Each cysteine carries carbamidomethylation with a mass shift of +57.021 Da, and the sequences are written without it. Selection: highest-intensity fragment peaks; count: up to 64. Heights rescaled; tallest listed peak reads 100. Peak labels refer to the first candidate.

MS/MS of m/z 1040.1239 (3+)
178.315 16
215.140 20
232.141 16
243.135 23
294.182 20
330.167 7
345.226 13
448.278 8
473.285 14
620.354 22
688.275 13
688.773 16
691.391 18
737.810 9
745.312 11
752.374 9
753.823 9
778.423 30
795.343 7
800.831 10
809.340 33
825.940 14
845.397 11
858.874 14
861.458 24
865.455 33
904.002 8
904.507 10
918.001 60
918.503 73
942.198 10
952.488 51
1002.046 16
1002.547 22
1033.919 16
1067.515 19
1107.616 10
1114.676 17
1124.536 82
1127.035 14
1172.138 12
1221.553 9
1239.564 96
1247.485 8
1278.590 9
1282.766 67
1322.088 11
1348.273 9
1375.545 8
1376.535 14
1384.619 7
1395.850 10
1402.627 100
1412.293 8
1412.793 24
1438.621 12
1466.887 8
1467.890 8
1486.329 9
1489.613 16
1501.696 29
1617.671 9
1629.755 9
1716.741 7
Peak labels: 1402.627 (y13); 1239.564 (y12); 1124.536 (y11); 952.488 (y9); 865.455 (y8); 809.340 (b13(2+)); 778.423 (y7); 1501.696 (y14); 243.135 (b2); 620.354 (y5); 215.140 (a2); 1067.515 (y10); 691.391 (y6); 688.773 (b11(2+)); 1489.613 (b12); 232.141 (y2); 1127.035 (y20(2+)); 858.874 (b14(2+)); 1376.535 (b11); 473.285 (y4); 345.226 (y3); 1438.621 (y25(2+)); 745.312 (b12(2+)); 800.831 (b13-NH3(2+)); 1617.671 (b13); 752.374 (PHEFLQ internal); 1629.755 (y15); 1221.553 (y12-H2O); 1716.741 (b14); 1384.619 (y13-H2O); 330.167 (b3)
Suggested sequence: LESM(ox)DNCPHEFLQVYDGDSSSAFQLGR [99%]
Modifications: oxidation on M4
Elemental formula: C132H196N36O48S2
Monoisotopic mass: 3117.3444 Da
Error: +1.7 ppm
Share of listed intensity explained: 58%
Source protein: Cubilin (CUBN, O60494)
Position in protein: 521-547

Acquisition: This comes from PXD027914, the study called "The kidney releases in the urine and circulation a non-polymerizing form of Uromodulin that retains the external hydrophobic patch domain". Material from Homo sapiens was analysed. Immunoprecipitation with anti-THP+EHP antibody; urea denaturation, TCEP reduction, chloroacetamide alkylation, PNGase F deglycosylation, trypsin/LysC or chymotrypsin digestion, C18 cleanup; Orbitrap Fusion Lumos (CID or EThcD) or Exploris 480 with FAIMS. Conditions of this sample: method: Orbitrap Fusion Lumos, trypsin digest, EThcD. The proteins had been digested by trypsin. Fragmentation method: HCD.